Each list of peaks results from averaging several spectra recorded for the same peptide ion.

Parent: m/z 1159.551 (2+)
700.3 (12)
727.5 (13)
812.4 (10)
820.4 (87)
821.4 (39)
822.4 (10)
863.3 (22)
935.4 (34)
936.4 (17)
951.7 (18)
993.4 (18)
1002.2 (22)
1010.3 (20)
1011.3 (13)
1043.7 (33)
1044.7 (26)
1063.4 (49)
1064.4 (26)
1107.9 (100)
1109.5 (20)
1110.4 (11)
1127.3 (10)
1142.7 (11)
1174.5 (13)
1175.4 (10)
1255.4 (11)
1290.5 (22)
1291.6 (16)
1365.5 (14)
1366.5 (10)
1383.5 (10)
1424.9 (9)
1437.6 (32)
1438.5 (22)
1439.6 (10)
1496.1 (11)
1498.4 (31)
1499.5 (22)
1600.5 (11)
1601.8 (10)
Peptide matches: {"EWTGPFYFVQGADPQFGLMK": "90%"}
PTMs: none
Molecular formula: C111H152N24O29S
Theoretical neutral mass: 2317.0878 Da
Share of listed intensity explained: 58%
Protein: Serine/threonine-protein phosphatase CPPED1 (Cpped1, Q66H71)
Residues: 28-47
Protein's organism: Rattus norvegicus
Residues whose order the peaks leave open: E1-Y7, G11-A12, P14-K20
Marked peaks: {"y7": 820.4, "y8": 935.4, "y10": 1063.4, "y12": 1290.5, "y13": 1437.6, "b9": 1127.3, "b10": 1255.4, "b12": 1383.5, "y11-NH3": 1174.5, "b6-H2O": 700.3, "b7-H2O": 863.3, "b8-H2O": 1010.3, "b9-H2O": 1109.5, "b12-H2O": 1365.5, "y7 13C": 821.4, "y8 13C": 936.4, "b8-H2O 13C": 1011.3, "y10 13C": 1064.4, "b9-H2O 13C": 1110.4, "y11-NH3 13C": 1175.4, "y12 13C": 1291.6, "y13 13C": 1438.5}

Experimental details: The biological source of the sample is Rattus norvegicus. Fragmentation was done with CID. Fragment masses are of low resolution, good to about 0.5 m/z.